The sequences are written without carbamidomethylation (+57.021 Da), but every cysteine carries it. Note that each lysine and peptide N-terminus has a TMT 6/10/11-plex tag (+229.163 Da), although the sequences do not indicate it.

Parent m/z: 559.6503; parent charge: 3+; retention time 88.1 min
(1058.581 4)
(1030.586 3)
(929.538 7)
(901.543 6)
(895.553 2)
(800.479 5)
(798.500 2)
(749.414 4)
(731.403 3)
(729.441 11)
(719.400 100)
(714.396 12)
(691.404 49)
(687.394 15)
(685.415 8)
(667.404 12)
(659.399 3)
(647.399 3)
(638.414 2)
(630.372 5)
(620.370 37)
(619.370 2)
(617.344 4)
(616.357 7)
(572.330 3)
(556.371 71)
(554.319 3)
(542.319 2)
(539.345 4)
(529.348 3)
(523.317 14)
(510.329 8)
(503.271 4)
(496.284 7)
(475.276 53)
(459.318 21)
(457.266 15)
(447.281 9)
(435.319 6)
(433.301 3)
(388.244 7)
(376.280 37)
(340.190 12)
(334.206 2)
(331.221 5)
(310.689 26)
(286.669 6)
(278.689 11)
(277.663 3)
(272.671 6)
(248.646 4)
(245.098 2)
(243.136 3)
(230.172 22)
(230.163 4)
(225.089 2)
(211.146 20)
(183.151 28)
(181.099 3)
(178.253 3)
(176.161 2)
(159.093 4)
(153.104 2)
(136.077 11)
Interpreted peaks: 617.344 = y6 | 714.396 = y7 +P | 503.271 = b3 +GDT | 616.357 = b4 +L | 687.394 = b5 +A | 800.479 = b6 +I | 475.276 = a3 | 659.399 = a5 | 136.077 = imm Y | 230.172 = tag ion
Possible sequences:
1) GDTLAIYPSGLNAR 90%
Chemical formula: C71[13C]4H122N19[15N]O23; Precursor error: +11.6 ppm; Backbone bonds with an ion: 6 of 13; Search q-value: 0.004; Source protein: Selenocysteine-specific elongation factor (Dhaf_4266, B8FUK1); Taxon: Desulfitobacterium hafniense; Measured neutral mass: 1675.929 Da

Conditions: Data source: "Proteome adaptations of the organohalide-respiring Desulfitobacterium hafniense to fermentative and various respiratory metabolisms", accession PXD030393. Sample organism: Desulfitobacterium hafniense DCB-2. Experimental condition: strain: DCB-2; material: cells; extract: OFF-Gel peptide fraction; fraction: 06. The peptides result from digestion with trypsin. Instrument: Orbitrap Fusion Lumos; fragmentation: HCD.